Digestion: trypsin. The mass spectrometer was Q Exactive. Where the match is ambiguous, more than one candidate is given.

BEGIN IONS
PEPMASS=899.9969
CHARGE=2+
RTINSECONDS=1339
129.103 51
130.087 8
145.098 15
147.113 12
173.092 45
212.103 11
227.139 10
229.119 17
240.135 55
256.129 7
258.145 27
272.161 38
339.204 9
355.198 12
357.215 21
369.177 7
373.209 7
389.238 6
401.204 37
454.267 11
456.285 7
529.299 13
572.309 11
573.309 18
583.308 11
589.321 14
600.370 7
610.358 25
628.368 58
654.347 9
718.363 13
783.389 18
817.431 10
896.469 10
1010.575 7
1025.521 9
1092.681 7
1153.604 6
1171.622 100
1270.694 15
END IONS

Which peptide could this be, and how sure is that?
{"TAVEKVPGTVVEAELEK": "99%"}

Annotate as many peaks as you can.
{"129.10": "y(1)-H2O", "130.09": "y(1)-NH3", "145.10": "a(2)", "147.11": "y(1)", "173.09": "b(2)", "229.12": "VE internal", "256.13": "PGT internal", "258.15": "y(2)-H2O", "272.16": "b(3)", "339.20": "VEK-H2O internal", "355.20": "VPGT internal", "357.22": "VEK internal", "373.21": "a(4)", "389.24": "y(3)", "401.20": "b(4)", "454.27": "EKVP internal", "456.29": "VEKV internal", "529.30": "b(5)", "583.31": "PGTVVE internal", "589.32": "y(5)", "600.37": "a(6)", "610.36": "b(6)-H2O", "628.37": "b(6)", "718.36": "y(6)", "817.43": "y(7)", "1153.60": "y(11)-H2O", "1171.62": "y(11)", "1270.69": "y(12)"}